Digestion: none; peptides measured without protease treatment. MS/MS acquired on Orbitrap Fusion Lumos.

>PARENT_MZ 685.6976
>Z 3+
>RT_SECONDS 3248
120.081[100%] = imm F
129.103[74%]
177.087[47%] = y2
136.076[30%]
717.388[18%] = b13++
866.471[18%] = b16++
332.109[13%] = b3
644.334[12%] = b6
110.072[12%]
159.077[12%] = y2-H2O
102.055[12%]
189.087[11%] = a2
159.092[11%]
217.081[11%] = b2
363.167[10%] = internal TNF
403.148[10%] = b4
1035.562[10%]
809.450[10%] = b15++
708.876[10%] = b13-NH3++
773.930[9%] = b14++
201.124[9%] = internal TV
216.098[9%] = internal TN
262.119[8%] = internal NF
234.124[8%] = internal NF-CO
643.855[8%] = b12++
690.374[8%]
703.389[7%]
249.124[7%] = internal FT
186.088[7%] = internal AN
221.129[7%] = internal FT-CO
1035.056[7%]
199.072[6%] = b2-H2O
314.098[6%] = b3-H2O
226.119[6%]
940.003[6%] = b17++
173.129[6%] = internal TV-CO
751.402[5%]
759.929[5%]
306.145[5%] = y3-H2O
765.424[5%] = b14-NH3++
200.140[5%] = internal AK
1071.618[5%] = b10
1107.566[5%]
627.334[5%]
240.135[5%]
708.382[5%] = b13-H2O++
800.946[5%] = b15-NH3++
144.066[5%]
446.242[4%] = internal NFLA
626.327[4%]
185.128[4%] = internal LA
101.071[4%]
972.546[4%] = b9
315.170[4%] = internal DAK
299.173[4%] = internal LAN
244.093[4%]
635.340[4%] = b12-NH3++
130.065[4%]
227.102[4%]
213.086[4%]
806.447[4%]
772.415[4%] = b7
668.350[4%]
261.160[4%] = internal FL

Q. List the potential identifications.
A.
#1 DTDAKLKTVVTNFLANFTG: confident, 99%